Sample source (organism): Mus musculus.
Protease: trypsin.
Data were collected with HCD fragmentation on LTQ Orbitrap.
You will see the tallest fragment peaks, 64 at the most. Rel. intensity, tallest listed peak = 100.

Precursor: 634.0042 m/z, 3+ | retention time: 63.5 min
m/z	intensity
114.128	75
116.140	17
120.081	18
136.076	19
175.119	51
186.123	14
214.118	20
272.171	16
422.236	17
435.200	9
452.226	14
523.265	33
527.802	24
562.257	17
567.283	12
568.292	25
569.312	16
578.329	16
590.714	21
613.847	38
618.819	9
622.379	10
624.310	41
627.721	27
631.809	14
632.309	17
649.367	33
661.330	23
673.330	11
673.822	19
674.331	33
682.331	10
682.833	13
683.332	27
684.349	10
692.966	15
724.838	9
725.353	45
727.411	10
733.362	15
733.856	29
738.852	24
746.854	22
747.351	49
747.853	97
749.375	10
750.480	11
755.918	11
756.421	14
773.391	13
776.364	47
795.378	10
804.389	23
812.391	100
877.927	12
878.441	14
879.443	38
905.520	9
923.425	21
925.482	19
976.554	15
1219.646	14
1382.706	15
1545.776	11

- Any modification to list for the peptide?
  Yes: dimethylation on the N-terminus and dimethylation on K12.

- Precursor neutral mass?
  By the relation M = (m/z − 1.00728) × 3, M is 1898.991 Da.

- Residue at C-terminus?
  That is arginine (R).

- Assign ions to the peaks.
  y1+ +R = 175.12, y2+ +P = 272.17, y3++ +V = 186.12, y8+ = 905.52, y9+ +A = 976.55, y11+ +NE = 1219.65, y12+ +Y = 1382.71, y13+ +Y = 1545.78, y13++ = 773.39, y12-NH3++ = 683.33, a1+ = 114.13, imm(Y) = 136.08

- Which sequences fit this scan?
  1) [Dimethyl]-INVYYNEATGGK[Dimethyl]YVPR (90%)

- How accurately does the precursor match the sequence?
  The mass error is +0.9 ppm, as the calculated m/z is 634.0036.

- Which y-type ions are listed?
  y1, y2, y3, y8, y9, y11, y12 and y13.

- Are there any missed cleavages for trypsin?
  No, none.

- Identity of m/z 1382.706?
  The peak at m/z 1382.706 comes from y12+, that is, the last 12 residues (YNEATGGKYVPR), charge 1+.